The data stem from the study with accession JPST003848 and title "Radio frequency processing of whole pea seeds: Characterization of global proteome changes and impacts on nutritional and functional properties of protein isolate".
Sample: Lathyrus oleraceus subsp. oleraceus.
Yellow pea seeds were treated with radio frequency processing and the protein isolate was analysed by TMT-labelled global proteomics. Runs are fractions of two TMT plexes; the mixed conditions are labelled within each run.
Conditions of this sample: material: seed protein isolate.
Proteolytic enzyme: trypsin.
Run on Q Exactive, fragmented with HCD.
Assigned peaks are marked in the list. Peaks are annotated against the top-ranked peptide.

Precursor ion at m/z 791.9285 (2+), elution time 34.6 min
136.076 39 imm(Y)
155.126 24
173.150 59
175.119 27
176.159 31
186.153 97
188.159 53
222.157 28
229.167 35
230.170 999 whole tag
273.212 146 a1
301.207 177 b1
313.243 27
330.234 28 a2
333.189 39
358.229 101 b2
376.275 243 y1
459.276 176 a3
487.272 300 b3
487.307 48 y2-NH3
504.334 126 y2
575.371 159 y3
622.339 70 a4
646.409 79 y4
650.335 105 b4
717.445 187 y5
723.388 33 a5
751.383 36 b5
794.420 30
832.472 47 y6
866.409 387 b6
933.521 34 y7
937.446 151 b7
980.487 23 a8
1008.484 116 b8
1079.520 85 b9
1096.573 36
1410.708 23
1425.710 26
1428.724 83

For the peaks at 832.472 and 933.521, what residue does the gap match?
Between the peaks lies a gap of 101.049, matching threonine (T), for which the residue mass is 101.048.

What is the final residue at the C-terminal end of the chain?
Lysine, K.

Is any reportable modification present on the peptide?
Yes, it is modified: a TMT 6/10/11-plex tag on the N-terminus and a TMT 6/10/11-plex tag on K11.

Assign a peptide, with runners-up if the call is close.
- (tmt)-AGEYTDAAAQK(tmt): high, 99%

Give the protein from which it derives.
Late embryogenesis abundant protein ECP63-like domain-containing protein (KIW84_062107, A0A9D5A5D8, Pisum sativum), residues 113 to 123.

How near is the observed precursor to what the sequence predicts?
Taking 791.9275 as the calculated m/z, the error equals +1.3 ppm.

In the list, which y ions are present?
y1, y2, y3, y4, y5, y6 and y7.

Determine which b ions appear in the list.
b1, b2, b3, b4, b5, b6, b7, b8 and b9.